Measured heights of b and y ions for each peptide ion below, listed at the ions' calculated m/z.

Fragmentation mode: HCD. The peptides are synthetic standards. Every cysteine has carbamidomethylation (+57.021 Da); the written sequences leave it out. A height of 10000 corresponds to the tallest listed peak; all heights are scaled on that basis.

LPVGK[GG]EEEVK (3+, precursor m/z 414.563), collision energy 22
<pre>
(996.500, 100) b8
(932.468, 600) y7
(875.447, 200) y6
(633.309, 800) y5
(564.798, 10000) y9++
(516.272, 2500) y8++
(504.266, 700) y4
(498.753, 300) b8++
(466.738, 900) y7++
(438.227, 400) y6++
(375.224, 300) y3
(369.711, 200) b6++
(310.213, 200) b3
(305.190, 300) b5++
(246.181, 1100) y2
(211.144, 800) b2
(147.113, 600) y1
</pre>

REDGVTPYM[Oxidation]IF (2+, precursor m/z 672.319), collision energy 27
<pre>
(1178.551, 600) b10
(1065.467, 7402) b9
(918.432, 3999) b8
(787.370, 700) y6
(686.322, 2100) y5
(658.315, 10000) b6
(589.779, 400) b10++
(557.268, 2200) b5
(533.237, 3101) b9++
(459.719, 1400) b8++
(458.199, 100) b4
(426.206, 700) y3
(401.178, 600) b3
(378.188, 700) b7++
(279.170, 2400) y2
(166.086, 800) y1
</pre>

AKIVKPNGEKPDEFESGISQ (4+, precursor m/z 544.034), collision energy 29
<pre>
(1065.641, 200) b10
(970.510, 500) b18++
(937.547, 400) b9
(913.968, 6802) b17++
(885.457, 400) b16++
(841.941, 800) b15++
(777.420, 600) b14++
(703.886, 300) b13++
(676.353, 500) b19+++
(647.342, 200) b18+++
(639.364, 400) b12++
(609.648, 1500) b17+++
(590.640, 700) b16+++
(561.630, 700) b15+++
(540.387, 900) b5
(533.324, 300) b10++
(518.616, 400) b14+++
(469.277, 100) b9++
(412.292, 1400) b4
(313.223, 1200) b3
(234.108, 8901) y2
(200.139, 2600) b2
(147.076, 10000) y1
</pre>

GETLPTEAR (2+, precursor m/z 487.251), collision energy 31
<pre>
(787.431, 1400) y7
(686.383, 800) y6
(573.299, 10000) y5
(476.246, 500) y4
(375.199, 100) y3
(288.119, 2100) b3
(287.153, 1400) y5++
(246.156, 1000) y2
(187.071, 1600) b2
(175.119, 300) y1
</pre>

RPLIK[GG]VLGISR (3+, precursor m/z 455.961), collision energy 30
<pre>
(886.547, 500) y7
(821.536, 1100) b6
(722.467, 1801) b5
(644.409, 3301) y6
(545.341, 8901) y5
(500.319, 100) y8++
(480.329, 3401) b4
(467.813, 300) b7++
(443.777, 300) y7++
(432.257, 10000) y4
(411.271, 700) b6++
(375.235, 800) y3
(367.245, 1200) b3
(361.737, 1100) b5++
(273.174, 300) y5++
(262.151, 700) y2
(254.161, 600) b2
(175.119, 700) y1
</pre>

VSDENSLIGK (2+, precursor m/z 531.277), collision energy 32
<pre>
(962.479, 10000) y9
(875.447, 5898) y8
(858.420, 300) b8
(760.420, 2200) y7
(631.377, 1899) y6
(517.334, 1100) y5
(481.743, 100) y9++
(430.302, 900) y4
(380.714, 100) y7++
(317.218, 2600) y3
(302.135, 300) b3
(204.134, 3701) y2
(187.108, 2500) b2
(147.113, 400) y1
</pre>